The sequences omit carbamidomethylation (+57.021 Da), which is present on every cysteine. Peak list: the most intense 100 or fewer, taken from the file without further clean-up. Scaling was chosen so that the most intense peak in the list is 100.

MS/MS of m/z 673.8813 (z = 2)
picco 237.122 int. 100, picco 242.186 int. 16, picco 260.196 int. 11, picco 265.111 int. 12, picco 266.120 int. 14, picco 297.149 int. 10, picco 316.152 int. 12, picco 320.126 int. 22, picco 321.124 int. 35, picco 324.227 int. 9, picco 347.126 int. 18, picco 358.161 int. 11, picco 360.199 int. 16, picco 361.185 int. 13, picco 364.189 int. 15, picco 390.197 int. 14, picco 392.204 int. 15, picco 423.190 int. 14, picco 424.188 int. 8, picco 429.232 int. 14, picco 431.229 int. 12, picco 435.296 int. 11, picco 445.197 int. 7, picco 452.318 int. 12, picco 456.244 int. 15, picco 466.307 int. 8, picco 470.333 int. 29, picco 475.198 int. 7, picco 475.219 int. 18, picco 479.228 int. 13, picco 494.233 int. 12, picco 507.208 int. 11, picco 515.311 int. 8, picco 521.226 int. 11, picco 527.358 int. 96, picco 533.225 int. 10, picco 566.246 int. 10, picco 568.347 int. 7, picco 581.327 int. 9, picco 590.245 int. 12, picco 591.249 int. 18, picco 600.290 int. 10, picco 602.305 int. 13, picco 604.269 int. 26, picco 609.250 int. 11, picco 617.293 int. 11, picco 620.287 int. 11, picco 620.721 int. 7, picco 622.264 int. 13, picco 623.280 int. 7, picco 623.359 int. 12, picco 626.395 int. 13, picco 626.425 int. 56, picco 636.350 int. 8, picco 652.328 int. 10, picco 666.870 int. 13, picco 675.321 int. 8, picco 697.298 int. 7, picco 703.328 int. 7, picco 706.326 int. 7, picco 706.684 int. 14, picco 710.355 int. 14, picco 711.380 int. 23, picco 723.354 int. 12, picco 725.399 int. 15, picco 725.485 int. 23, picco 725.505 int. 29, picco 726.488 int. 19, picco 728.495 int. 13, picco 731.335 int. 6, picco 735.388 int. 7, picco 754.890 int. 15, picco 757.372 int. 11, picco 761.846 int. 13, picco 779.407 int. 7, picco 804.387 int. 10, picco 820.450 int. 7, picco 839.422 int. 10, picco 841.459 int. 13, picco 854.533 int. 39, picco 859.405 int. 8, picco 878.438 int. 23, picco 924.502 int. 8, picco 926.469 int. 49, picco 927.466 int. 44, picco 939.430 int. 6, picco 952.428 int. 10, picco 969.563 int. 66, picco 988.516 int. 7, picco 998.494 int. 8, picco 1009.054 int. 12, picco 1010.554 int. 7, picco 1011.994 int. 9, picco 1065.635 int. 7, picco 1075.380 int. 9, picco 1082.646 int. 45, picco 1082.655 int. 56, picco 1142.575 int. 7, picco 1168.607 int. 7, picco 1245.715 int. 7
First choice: TYIDEVVGPLLK (99%)
Molecular formula: C63H103N13O19; Calculated mass: 1345.7493 Da; Intensity explained: 39%; Bonds covered: 9 of 11; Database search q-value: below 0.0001; Organism: Flavobacterium johnsoniae; Observed mass: 1345.748 Da; Residues the ladder does not order: P9-L10, L11-K12
Fragment ions:
237.122	a2
242.186	y2-H2O
260.196	y2
324.227	int PLL
358.161	int IDE
360.199	b3-H2O
470.333	y4
475.219	b4-H2O
521.226	int YIDE
527.358	y5
604.269	b5-H2O
622.264	b5
623.359	y11 2+
626.425	y6
703.328	b6-H2O
725.485	y7
726.488	y7 iso1
854.533	y8
859.405	b8-H2O
969.563	y9
1065.635	y10-NH3
1082.646	y10
1245.715	y11

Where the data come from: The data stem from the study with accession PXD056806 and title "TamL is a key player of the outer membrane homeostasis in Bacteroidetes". Sample organism: Flavobacterium johnsoniae. Sample conditions: medium: CYE medium. Enzyme used for proteolysis: trypsin. Which instrument? timsTOF Pro.